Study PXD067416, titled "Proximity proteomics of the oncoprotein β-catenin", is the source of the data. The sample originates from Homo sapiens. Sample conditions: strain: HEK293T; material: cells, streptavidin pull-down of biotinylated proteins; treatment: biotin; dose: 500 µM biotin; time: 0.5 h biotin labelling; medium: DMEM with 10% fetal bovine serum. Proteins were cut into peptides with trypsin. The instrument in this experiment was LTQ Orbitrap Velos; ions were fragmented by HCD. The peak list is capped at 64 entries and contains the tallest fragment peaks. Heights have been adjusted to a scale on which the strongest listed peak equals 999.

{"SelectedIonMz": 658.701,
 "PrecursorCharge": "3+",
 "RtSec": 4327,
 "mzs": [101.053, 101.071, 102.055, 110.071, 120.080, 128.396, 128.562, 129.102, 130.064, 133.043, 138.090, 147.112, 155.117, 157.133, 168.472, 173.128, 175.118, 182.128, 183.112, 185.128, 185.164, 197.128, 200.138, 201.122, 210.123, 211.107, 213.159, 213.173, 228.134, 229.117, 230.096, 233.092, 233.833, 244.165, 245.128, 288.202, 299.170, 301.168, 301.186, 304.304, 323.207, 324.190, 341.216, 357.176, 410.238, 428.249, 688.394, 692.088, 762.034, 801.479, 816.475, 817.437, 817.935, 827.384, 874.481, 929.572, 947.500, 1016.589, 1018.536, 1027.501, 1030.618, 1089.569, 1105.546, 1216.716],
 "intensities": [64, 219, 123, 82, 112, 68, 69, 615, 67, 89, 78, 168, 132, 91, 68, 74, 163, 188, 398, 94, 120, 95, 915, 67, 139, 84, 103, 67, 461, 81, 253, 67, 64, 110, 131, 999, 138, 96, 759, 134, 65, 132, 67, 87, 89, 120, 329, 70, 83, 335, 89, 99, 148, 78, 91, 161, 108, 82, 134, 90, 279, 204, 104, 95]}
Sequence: QVLSGSGESVTKLTLADLR 99%
Modified residues: none
Intensity explained: 57%
Bond coverage: 10 of 18
From protein: Transcription termination factor 2 (TTF2, Q9UNY4)
Position in protein: 1139-1157
Observed mass: 1973.081 Da
Order not fixed by the main ion series: Q1-V2, G5-E8, S9-V10, T14-D17
Matched peaks:
175.118 y1+
288.202 y2+
688.394 y6+
801.479 y7+
929.572 y8+
1030.618 y9+
1216.716 y11+
817.437 y16++
228.134 b2+
341.216 b3+
428.249 b4+
210.123 b2-H2O+
211.107 b2-NH3+
323.207 b3-H2O+
324.190 b3-NH3+
410.238 b4-H2O+
827.384 b9-H2O+
1027.501 b11-H2O+
101.071 a1+
200.138 a2+
157.133 int LA-CO
173.128 int LS-CO
183.112 int LS-H2O
185.128 int LA
185.164 int VL-CO
201.122 int LS
213.159 int VL
229.117 int DL
102.055 immonium E
817.935 y16++ M+1